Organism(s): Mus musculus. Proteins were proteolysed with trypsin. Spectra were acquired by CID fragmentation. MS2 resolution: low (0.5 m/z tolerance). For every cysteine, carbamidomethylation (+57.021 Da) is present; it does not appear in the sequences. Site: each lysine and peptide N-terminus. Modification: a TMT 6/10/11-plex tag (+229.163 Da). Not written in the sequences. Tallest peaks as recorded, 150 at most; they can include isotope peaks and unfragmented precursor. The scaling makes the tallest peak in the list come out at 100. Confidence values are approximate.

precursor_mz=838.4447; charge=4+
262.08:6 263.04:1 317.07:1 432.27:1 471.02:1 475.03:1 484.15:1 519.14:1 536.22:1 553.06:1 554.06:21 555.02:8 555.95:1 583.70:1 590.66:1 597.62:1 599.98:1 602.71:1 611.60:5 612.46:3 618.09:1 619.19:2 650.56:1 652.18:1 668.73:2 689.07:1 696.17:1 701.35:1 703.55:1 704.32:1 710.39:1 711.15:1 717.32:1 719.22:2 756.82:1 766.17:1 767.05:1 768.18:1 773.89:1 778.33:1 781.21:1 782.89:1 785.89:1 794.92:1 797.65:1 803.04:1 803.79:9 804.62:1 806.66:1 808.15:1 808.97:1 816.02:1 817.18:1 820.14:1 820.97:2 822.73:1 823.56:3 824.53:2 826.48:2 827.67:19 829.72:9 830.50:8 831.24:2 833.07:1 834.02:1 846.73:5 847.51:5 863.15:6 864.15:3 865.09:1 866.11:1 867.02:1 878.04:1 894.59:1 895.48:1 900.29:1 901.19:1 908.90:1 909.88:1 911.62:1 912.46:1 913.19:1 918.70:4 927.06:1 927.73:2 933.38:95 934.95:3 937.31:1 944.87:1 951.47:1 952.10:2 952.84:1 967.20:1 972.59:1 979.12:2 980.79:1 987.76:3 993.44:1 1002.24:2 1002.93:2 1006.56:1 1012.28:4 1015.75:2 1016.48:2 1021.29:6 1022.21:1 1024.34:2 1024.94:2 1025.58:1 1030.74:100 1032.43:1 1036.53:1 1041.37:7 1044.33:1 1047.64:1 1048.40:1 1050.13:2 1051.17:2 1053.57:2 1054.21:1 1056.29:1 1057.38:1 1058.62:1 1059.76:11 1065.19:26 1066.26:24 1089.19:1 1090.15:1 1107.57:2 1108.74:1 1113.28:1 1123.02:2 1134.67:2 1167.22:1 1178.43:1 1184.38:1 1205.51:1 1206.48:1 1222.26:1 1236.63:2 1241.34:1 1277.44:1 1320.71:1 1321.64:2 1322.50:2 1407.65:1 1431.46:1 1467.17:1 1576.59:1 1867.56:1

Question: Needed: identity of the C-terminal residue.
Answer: Arginine, R.

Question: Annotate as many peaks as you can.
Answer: y2 = 262.08 | y4 = 554.06 | y4 13C = 555.02 | b9++ = 611.60 | b5 = 719.22 | y14-H2O++ = 820.97 | y14++ = 829.72 | b14++ = 846.73 | y7 = 863.15 | y7 13C = 864.15 | b24+++ = 933.38 | y17++ = 987.76 | b17++ = 1002.93 | y27+++ = 1012.28 | y18++ = 1016.48 | b26+++ = 1030.74 | b18-H2O++ = 1050.13 | b27+++ = 1059.76 | y19++ = 1065.19

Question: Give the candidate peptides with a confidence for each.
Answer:
1) STTVTFTVRPGTSQPITLQSRPPDYESR (confident)